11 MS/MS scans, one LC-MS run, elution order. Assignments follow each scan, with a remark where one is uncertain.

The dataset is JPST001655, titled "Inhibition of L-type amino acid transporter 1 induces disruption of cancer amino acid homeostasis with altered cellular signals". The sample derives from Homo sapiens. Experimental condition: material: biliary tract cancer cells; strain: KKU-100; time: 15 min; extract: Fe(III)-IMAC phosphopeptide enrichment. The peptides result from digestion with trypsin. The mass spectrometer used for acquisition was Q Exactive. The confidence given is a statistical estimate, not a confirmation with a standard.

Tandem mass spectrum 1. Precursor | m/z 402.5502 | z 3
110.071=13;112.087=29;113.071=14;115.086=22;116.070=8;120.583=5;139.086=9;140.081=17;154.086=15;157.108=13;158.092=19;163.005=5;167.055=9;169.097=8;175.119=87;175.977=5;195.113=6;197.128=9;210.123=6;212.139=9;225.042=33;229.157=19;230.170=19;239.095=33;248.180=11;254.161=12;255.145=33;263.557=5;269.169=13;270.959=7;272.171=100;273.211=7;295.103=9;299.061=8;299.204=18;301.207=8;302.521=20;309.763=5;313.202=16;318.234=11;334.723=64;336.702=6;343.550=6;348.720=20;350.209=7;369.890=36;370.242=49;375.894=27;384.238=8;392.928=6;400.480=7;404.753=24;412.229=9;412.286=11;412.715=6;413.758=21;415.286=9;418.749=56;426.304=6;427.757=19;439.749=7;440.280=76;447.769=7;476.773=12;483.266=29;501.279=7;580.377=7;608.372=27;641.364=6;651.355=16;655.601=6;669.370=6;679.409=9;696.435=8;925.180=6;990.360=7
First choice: [+229.1629]-ARPAAAS[+79.9663]PR (secure)
Fragment matches:
112.087 → imm(R-NH3)
157.108 → y1-H2O
158.092 → y1-NH3
169.097 → internal PA
175.119 → y1
229.157 → b2(2+)
230.170 → intact tag
254.161 → y2-H2O
255.145 → y2-NH3
269.169 → b3-NH3(2+)
272.171 → y2
273.211 → a1
301.207 → b1
313.202 → b4(2+)
348.720 → b5(2+)
369.890 → p-H3PO4(3+)
384.238 → b6(2+)
412.229 → y4-H3PO4
418.749 → b7-H3PO4(2+)
440.280 → b2-NH3
483.266 → y5-H3PO4
608.372 → b4-NH3
651.355 → y7-H3PO4
679.409 → b5-NH3
696.435 → b5

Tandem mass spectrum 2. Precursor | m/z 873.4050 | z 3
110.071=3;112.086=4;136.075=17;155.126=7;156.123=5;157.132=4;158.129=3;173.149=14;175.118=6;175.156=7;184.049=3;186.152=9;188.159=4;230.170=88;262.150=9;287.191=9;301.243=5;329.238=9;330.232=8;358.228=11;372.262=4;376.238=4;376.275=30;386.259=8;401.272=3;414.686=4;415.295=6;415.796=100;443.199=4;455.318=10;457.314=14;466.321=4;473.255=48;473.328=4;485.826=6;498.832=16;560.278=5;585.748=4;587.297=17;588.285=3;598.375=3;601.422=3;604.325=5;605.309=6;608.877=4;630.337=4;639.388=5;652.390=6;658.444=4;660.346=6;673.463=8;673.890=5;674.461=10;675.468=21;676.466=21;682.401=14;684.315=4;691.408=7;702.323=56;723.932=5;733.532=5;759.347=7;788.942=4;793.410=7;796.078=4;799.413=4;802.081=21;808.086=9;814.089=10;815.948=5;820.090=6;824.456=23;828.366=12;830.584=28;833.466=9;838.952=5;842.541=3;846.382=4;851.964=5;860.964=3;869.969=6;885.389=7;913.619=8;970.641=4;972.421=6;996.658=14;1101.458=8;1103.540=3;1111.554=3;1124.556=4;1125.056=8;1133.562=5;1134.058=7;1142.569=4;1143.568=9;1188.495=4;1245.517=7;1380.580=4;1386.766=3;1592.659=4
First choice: [+229.1629]-GADNDGS[+79.9663]GSESGYTT[+79.9663]PK[+229.1629]K[+229.1629] (uncertain); [+229.1629]-GADNDGSGS[+79.9663]ESGYTT[+79.9663]PK[+229.1629]K[+229.1629] (outside chance); [+229.1629]-GADNDGSGSES[+79.9663]GYTT[+79.9663]PK[+229.1629]K[+229.1629] (outside chance); [+229.1629]-GADNDGS[+79.9663]GSESGY[+79.9663]TTPK[+229.1629]K[+229.1629] (outside chance)
The peaks do not settle the modification site.
Fragment matches (top candidate):
136.075 → imm(Y)
230.170 → intact tag
287.191 → b1
330.232 → a2
358.228 → b2
376.275 → y1
415.796 → y3(2+)
455.318 → internal PK[+229.1629]
457.314 → y4-H3PO4(2+)
473.255 → b3
587.297 → b4
684.315 → b5-H2O
702.323 → b5
733.532 → y2
759.347 → b6
828.366 → b7-H3PO4
830.584 → y3
885.389 → b8-H3PO4
913.619 → y4-H3PO4
972.421 → b9-H3PO4
1101.458 → b10-H3PO4
1188.495 → b11-H3PO4
1245.517 → b12-H3PO4

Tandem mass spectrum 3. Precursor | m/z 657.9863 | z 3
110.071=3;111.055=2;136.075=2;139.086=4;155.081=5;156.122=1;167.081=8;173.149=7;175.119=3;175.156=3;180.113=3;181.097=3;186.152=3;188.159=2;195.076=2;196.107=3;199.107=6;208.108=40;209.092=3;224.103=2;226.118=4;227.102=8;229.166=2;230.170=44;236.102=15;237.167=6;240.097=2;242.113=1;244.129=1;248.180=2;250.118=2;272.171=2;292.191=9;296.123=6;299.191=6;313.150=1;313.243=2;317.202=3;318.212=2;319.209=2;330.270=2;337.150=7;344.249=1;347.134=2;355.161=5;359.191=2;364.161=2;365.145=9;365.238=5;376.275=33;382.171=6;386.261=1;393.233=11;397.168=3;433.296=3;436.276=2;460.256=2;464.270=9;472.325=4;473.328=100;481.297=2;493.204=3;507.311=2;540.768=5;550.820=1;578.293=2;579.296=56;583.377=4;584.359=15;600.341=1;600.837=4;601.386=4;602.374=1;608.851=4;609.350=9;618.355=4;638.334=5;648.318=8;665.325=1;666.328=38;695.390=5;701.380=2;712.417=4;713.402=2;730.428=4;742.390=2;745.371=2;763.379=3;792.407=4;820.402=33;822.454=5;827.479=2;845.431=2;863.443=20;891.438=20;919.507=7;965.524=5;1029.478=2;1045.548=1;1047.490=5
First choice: [+229.1629]-YADSPGASS[+79.9663]PEQPK[+229.1629] (favoured); [+229.1629]-YADSPGAS[+79.9663]SPEQPK[+229.1629] (outside chance)
The peaks do not settle the modification site.
Fragment matches (top candidate):
136.075 → imm(Y)
155.081 → internal PG
199.107 → internal PE-CO
209.092 → internal PE-H2O
224.103 → internal SPG-H2O
226.118 → internal QP
227.102 → internal PE
230.170 → intact tag
237.167 → y2(2+)
242.113 → internal SPG
313.150 → internal SPGA
337.150 → internal PEQ-H2O
355.161 → internal PEQ
365.238 → a1
376.275 → y1
393.233 → b1
436.276 → a2
464.270 → b2
473.328 → y2
579.296 → b3
583.377 → y3-H2O
584.359 → y3-NH3
601.386 → y3
638.334 → a4
648.318 → b4-H2O
666.328 → b4
712.417 → y4-H2O
713.402 → y4-NH3
730.428 → y4
745.371 → b5-H2O
763.379 → b5
792.407 → a6
820.402 → b6
827.479 → y5
863.443 → a7
891.438 → b7
1047.490 → b9-H3PO4

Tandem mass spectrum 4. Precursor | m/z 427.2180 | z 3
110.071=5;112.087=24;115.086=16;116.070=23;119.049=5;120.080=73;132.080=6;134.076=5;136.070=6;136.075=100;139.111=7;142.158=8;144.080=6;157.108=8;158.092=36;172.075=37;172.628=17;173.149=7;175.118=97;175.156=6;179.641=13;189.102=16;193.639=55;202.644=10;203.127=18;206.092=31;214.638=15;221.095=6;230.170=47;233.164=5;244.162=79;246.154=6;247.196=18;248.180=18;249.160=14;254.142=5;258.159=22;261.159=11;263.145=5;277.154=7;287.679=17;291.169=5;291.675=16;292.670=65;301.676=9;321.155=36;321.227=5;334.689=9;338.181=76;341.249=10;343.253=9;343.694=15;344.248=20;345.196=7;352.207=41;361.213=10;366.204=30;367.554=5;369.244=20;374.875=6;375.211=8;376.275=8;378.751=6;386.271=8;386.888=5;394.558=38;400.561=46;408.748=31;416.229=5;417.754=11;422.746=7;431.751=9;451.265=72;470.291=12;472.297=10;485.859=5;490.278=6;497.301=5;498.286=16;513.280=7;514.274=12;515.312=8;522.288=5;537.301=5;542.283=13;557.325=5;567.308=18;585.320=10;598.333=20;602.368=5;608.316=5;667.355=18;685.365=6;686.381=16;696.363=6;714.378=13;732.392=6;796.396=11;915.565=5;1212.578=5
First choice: [+229.1629]-RES[+79.9663]FLYR (secure)
Fragment matches:
112.087 → imm(R-NH3)
120.080 → imm(F)
136.075 → imm(Y)
157.108 → y1-H2O
158.092 → y1-NH3
175.118 → y1
193.639 → b1(2+)
230.170 → intact tag
233.164 → internal FL-CO
249.160 → internal LY-CO
258.159 → b2(2+)
261.159 → internal FL
277.154 → internal LY
292.670 → b3-H3PO4(2+)
321.155 → y2-NH3
338.181 → y2
366.204 → b4-H3PO4(2+)
386.271 → b1
394.558 → p-H3PO4(3+)
422.746 → b5-H3PO4(2+)
451.265 → y3
497.301 → b2-H2O
498.286 → b2-NH3
515.312 → b2
598.333 → y4
667.355 → y5-H3PO4
796.396 → y6-H3PO4

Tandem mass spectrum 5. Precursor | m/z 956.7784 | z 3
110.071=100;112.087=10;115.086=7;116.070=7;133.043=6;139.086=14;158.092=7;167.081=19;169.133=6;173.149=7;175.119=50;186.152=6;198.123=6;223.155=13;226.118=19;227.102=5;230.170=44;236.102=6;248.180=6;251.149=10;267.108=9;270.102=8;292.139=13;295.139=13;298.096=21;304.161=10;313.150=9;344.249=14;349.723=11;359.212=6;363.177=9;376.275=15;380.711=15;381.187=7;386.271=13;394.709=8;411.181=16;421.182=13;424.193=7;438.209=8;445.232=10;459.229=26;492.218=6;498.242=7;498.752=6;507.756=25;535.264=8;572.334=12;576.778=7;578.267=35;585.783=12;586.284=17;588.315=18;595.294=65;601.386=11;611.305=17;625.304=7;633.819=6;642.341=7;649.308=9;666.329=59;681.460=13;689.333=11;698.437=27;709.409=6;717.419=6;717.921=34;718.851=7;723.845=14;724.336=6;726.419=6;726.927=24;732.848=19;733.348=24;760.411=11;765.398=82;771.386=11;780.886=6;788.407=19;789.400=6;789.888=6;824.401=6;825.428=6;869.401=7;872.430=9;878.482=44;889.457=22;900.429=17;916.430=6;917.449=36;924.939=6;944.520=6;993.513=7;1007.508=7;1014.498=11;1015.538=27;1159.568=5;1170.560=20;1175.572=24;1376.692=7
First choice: [+229.1629]-RGESEEPSS[+79.9663]PQSLC[+57.0215]HLVAPGHER (favoured); [+229.1629]-RGESEEPS[+79.9663]SPQSLC[+57.0215]HLVAPGHER (outside chance)
The peaks do not settle the modification site.
Fragment matches (top candidate):
110.071 → imm(H)
112.087 → imm(R-NH3)
133.043 → imm(C(cam))
158.092 → y1-NH3
175.119 → y1
198.123 → internal PQ-CO
223.155 → internal HL-CO
226.118 → internal PQ
227.102 → internal EP
230.170 → intact tag
251.149 → internal HL
267.108 → internal HE
270.102 → internal C[+57.0215]H-CO
292.139 → internal PGH
295.139 → internal PQS-H2O
298.096 → internal C[+57.0215]H
304.161 → y2
313.150 → internal PQS
363.177 → internal APGH
386.271 → b1
394.709 → b5(2+)
411.181 → internal LC[+57.0215]H
421.182 → internal PGHE
424.193 → y3-NH3
459.229 → b6(2+)
498.242 → y4
498.752 → b7-H2O(2+)
507.756 → b7(2+)
572.334 → b3
578.267 → y5-NH3
585.783 → b9-H3PO4(2+)
586.284 → b9-H3PO4(2+)+i
595.294 → y5
642.341 → b4-NH3
649.308 → y6-NH3
666.329 → y6
760.411 → a5
765.398 → y7
771.386 → b5-NH3
788.407 → b5
878.482 → y8
889.457 → a6
900.429 → b6-NH3
917.449 → b6
1014.498 → b7
1015.538 → y9
1170.560 → b9-H3PO4
1175.572 → y10

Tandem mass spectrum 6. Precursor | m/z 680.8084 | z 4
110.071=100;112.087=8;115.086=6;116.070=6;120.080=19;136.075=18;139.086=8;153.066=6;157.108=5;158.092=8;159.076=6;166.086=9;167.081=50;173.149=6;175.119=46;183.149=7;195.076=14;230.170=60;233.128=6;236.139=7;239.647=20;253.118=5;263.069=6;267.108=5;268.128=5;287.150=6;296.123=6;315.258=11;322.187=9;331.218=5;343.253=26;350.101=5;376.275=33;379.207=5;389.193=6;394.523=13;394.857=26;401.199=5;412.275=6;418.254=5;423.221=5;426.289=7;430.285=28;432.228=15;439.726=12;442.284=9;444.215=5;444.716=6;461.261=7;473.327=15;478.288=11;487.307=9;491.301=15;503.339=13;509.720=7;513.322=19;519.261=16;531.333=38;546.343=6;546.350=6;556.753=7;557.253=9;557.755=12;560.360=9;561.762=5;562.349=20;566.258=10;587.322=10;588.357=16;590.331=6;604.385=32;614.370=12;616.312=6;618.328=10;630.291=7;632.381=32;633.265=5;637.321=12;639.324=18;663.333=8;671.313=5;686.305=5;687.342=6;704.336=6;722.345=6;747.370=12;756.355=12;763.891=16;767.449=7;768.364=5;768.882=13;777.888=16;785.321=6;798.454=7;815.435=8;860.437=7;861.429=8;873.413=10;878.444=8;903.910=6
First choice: [+229.1629]-LSTTPS[+79.9663]PTS[+79.9663]SLHEDGVEDFRR (outside chance); [+229.1629]-LSTTPS[+79.9663]PTSS[+79.9663]LHEDGVEDFRR (outside chance); [+229.1629]-LSTTPS[+79.9663]PT[+79.9663]SSLHEDGVEDFRR (outside chance)
The peaks do not settle the modification site.
Fragment matches (top candidate):
110.071 → imm(H)
112.087 → imm(R-NH3)
120.080 → imm(F)
157.108 → y1-H2O
158.092 → y1-NH3
175.119 → y1
230.170 → intact tag
239.647 → y3(2+)
315.258 → a1
331.218 → y2
343.253 → b1
412.275 → b2-H2O
430.285 → b2
439.726 → y7(2+)
461.261 → y3-NH3
478.288 → y3
503.339 → a3
513.322 → b3-H2O
531.333 → b3
561.762 → y9(2+)
604.385 → a4
614.370 → b4-H2O
630.291 → y10(2+)
632.381 → b4
798.454 → b6-H3PO4
860.437 → y7-H2O
878.444 → y7

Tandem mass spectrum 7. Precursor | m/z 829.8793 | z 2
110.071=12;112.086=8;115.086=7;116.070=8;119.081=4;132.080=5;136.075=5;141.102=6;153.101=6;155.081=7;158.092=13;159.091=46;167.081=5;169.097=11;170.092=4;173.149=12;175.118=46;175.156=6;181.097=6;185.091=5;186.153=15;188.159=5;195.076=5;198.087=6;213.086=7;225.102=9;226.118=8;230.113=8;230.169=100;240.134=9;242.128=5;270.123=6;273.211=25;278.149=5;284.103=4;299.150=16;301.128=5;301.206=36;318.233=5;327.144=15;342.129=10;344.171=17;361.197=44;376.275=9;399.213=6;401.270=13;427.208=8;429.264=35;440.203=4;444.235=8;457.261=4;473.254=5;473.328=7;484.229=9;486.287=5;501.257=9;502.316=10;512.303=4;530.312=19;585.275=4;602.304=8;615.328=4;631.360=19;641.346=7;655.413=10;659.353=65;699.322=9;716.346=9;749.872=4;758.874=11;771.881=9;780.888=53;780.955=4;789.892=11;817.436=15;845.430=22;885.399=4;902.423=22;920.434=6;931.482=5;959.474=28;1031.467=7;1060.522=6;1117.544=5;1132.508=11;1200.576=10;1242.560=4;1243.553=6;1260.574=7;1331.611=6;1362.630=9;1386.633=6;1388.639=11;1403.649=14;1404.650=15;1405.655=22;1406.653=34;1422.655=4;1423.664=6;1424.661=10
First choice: [+229.1629]-AQTEWNTGT[+79.9663]WR (secure)
Fragment matches:
112.086 → imm(R-NH3)
158.092 → y1-NH3
159.091 → imm(W)
175.118 → y1
230.113 → internal QT
230.169 → intact tag
273.211 → a1
301.128 → internal WN
301.206 → b1
342.129 → y5-NH3(2+)
344.171 → y2-NH3
361.197 → y2
401.270 → a2
429.264 → b2
444.235 → y3-H3PO4
501.257 → y4-H3PO4
502.316 → a3
512.303 → b3-H2O
530.312 → b3
602.304 → y5-H3PO4
631.360 → a4
641.346 → b4-H2O
659.353 → b4
716.346 → y6-H3PO4
780.888 → p-H3PO4(2+)
817.436 → a5
845.430 → b5
902.423 → y7-H3PO4
931.482 → a6
959.474 → b6
1031.467 → y8-H3PO4
1060.522 → b7
1117.544 → b8
1132.508 → y9-H3PO4
1200.576 → b9-H3PO4
1260.574 → y10-H3PO4

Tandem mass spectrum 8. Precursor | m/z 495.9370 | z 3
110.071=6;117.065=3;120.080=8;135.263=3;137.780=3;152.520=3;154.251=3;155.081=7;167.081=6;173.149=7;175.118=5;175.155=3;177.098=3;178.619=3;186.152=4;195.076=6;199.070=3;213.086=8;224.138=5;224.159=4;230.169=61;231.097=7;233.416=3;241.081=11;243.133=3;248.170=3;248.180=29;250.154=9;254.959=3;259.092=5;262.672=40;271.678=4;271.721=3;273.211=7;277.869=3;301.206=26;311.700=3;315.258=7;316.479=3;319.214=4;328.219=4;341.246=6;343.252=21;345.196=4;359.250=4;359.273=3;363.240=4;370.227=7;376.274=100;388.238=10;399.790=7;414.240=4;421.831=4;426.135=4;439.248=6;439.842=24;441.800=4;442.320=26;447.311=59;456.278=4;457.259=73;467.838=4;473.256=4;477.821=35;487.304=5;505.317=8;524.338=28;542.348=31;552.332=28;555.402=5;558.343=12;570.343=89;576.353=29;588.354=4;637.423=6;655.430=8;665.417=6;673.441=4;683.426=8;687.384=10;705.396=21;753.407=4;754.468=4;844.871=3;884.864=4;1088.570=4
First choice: [+229.1629]-ASS[+79.9663]LIEEAK[+229.1629] (secure)
Fragment matches:
224.159 → y2(2+)
230.169 → intact tag
231.097 → internal EE-CO
241.081 → internal EE-H2O
243.133 → internal IE
259.092 → internal EE
273.211 → a1
301.206 → b1
359.250 → y1-NH3
370.227 → b2-H2O
376.274 → y1
388.238 → b2
447.311 → y2
457.259 → b3-H3PO4
558.343 → y3-H2O
570.343 → b4-H3PO4
576.353 → y3
683.426 → b5-H3PO4
687.384 → y4-H2O
705.396 → y4

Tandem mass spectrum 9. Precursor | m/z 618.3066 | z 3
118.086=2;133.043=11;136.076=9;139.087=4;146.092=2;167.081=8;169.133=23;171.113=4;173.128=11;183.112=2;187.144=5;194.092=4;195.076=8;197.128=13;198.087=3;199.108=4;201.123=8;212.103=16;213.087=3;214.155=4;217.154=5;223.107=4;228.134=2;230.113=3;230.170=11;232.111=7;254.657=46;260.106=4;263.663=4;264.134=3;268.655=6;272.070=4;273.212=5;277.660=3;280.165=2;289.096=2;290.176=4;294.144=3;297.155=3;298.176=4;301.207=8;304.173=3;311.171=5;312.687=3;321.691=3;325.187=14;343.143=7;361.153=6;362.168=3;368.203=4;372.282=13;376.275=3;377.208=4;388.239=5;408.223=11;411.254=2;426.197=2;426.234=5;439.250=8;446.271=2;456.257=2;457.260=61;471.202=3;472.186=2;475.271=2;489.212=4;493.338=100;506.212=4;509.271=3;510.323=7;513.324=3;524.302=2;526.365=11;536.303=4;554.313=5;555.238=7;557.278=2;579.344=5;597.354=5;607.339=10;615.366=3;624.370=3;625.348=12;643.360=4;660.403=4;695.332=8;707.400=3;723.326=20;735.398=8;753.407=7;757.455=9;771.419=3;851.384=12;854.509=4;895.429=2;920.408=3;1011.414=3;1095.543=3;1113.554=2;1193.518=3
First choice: [+229.1629]-ASS[+79.9663]PAQC[+57.0215]VTPVQTVV (secure)
Fragment matches:
118.086 → y1
133.043 → imm(C(cam))
217.154 → y2
230.170 → intact tag
273.212 → a1
280.165 → internal VTP-H2O
297.155 → internal PAQ
298.176 → internal VTP
301.207 → b1
325.187 → internal PVQ
343.143 → internal C[+57.0215]VT-H2O
361.153 → internal C[+57.0215]VT
388.239 → b2
426.234 → internal TPVQ
457.260 → b3-H3PO4
489.212 → internal QC[+57.0215]VT
554.313 → b4-H3PO4
555.238 → b3
624.370 → y6-H2O
625.348 → b5-H3PO4
695.332 → a5
723.326 → b5
753.407 → b6-H3PO4
851.384 → b6
1011.414 → b7
1113.554 → b9-H3PO4
1193.518 → b9-H2O

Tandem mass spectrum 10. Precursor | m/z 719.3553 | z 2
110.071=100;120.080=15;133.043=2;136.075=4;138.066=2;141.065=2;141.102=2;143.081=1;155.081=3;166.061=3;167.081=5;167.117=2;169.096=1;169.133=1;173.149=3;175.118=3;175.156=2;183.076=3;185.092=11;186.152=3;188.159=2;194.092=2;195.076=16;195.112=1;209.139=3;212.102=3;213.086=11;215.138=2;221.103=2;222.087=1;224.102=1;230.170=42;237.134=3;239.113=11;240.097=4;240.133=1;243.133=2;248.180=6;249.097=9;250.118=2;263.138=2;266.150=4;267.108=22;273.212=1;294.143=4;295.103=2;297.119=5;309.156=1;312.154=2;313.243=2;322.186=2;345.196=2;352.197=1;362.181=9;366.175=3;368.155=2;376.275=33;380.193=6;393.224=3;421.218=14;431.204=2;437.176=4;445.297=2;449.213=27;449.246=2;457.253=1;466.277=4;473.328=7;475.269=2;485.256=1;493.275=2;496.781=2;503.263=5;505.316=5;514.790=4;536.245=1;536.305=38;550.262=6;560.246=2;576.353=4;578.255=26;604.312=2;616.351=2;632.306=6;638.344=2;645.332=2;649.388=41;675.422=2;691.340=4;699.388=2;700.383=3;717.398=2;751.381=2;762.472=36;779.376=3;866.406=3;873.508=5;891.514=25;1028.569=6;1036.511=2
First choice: [+42.0106]-S[+79.9663]TVHEILC[+57.0215]K[+229.1629] (favoured); [+42.0106]-ST[+79.9663]VHEILC[+57.0215]K[+229.1629] (outside chance)
The peaks do not settle the modification site.
Fragment matches (top candidate):
110.071 → imm(H)
133.043 → imm(C(cam))
209.139 → internal VH-CO
213.086 → b2-H3PO4
215.138 → internal EI-CO
230.170 → intact tag
237.134 → internal VH
239.113 → internal HE-CO
243.133 → internal EI
249.097 → internal HE-H2O
267.108 → internal HE
312.154 → b3-H3PO4
362.181 → internal HEI-H2O
366.175 → internal VHE
376.275 → y1
380.193 → internal HEI
449.213 → b4-H3PO4
493.275 → internal HEIL
514.790 → y6(2+)
536.305 → y2
578.255 → b5-H3PO4
649.388 → y3
691.340 → b6-H3PO4
762.472 → y4
873.508 → y5-H2O
891.514 → y5
1028.569 → y6

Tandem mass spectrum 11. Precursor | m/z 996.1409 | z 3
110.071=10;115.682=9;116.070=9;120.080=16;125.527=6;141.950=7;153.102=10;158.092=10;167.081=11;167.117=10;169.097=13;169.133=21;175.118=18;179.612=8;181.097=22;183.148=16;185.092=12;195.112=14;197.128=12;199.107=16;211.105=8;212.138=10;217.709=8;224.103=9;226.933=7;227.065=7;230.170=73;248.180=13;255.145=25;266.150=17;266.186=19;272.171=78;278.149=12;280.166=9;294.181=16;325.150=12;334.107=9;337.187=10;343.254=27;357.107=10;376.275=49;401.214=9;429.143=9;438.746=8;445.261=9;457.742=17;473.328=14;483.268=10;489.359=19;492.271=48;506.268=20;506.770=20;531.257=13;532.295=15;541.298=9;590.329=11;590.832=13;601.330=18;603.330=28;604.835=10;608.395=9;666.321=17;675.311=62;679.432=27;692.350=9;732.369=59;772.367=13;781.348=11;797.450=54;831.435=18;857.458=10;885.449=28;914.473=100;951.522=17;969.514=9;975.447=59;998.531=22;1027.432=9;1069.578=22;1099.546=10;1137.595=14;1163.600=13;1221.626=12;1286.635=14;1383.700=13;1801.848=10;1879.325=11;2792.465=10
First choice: [+229.1629]-TNSAEVT[+79.9663]PPVLSVM[+15.9949]GEAT[+79.9663]PVSIEPR (secure)
Fragment matches:
158.092 → y1-NH3
175.118 → y1
230.170 → intact tag
255.145 → y2-NH3
272.171 → y2
294.181 → internal PPV
334.107 → internal M[+15.9949]GE
401.214 → y3
445.261 → b2
532.295 → b3
601.330 → y5
603.330 → b4
692.350 → y13-H3PO4(2+)
732.369 → b5
797.450 → y7
831.435 → b6
914.473 → b7-H3PO4
951.522 → y9-H3PO4
1137.595 → y11-H3PO4
1383.700 → y13-H3PO4